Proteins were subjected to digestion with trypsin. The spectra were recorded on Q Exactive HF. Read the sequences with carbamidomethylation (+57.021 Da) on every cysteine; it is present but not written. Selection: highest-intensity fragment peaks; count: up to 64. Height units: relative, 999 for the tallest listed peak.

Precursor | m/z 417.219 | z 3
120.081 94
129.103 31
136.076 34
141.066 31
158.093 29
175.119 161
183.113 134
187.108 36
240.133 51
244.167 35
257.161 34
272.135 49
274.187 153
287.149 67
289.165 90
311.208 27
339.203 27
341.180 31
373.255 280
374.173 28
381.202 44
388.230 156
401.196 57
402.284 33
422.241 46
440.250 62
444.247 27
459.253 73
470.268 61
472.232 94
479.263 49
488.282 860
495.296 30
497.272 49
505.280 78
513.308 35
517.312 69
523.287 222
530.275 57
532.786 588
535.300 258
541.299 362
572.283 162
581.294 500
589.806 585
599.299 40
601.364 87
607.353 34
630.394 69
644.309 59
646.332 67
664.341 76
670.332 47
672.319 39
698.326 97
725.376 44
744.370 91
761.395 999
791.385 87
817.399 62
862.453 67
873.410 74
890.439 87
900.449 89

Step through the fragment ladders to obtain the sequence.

The neutral mass calculated from the precursor m/z 417.219 and charge 3+ is 1248.635 Da.

Stepping through the y ions from the C-terminus, beginning from water plus a proton (19.018):
y1 175.119: +156.101 = R
y2 289.165: +114.046 = N
y3 388.230: +99.065 = V
y4 535.300: +147.070 = F
y5 664.341: +129.041 = E
y6 761.395: +97.054 = P
Gap between the last y ion and the whole peptide (MH+): 488.25 = a stretch of undetermined residues

These steps get as far as [488.25 Da]PEFVNR, leaving the gaps open.

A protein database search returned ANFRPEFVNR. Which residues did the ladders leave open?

488.25 = ANFR (calculated 488.250)
Its calculated mass is 1248.636 Da, and the precursor gives 1248.635.

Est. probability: 0.99
Fragment annotation: 120.08: imm. F, 158.09: a2, 175.12: y1, 272.14: y2-NH3, 289.17: y2, 374.17: int(PEF), 381.20: y6²⁺, 388.23: y3, 459.25: y7²⁺, 472.23: b4-NH3, 530.28: int(FRPE), 532.79: y8²⁺, 535.30: y4, 581.29: y9-NH3²⁺, 589.81: y9²⁺, 646.33: y5-H2O, 664.34: y5, 698.33: b6-NH3, 744.37: y6-NH3, 761.40: y6